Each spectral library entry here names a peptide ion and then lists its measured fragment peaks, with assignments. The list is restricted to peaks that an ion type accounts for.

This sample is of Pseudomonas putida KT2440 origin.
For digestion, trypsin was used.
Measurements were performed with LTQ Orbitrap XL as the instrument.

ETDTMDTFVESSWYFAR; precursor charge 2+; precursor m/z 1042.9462
175.119  290 = y1
393.222  67 = y3
429.164  475 = b4-H2O
447.174  64 = b4
556.290  144 = y4
776.280  131 = b7-H2O
916.436  650 = y7
1045.471  1000 = y8
1144.539  987 = y9
1291.608  563 = y10
1392.642  403 = y11
1507.693  706 = y12
1638.723  82 = y13
Confidence in the match: 0.99